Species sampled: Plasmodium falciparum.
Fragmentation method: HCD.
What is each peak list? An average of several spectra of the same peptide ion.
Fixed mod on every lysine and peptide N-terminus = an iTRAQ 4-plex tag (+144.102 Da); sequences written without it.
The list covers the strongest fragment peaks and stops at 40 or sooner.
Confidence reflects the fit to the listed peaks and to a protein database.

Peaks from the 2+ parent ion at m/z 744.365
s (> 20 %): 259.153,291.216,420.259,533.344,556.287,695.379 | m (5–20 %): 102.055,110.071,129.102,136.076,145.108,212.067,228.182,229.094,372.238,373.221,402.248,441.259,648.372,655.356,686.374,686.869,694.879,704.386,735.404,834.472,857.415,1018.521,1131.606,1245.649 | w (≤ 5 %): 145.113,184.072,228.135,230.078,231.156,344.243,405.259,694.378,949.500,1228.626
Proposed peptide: NIS(ph)DVSDIEK
Estimated confidence: very strong
Protein: Uncharacterized protein PF3D7_1120000 (PF11_0207, Q8IIG7)
Position in protein: 1045-1054
Organism: Plasmodium falciparum
Residues the ladder does not order: none
Matched peaks:
291.216 → y1
420.259 → y2
533.344 → y3
648.372 → y4
735.404 → y5
834.472 → y6
949.500 → y7
259.153 → b1
372.238 → b2
402.248 → y2-18
1018.521 → y8-98
1131.606 → y9-98
441.259 → b3-98
556.287 → b4-98
655.356 → b5-98
857.415 → b7-98
231.156 → a1
344.243 → a2
695.379 → prec-98^2
102.055 → Imm-E
145.108 → intact tag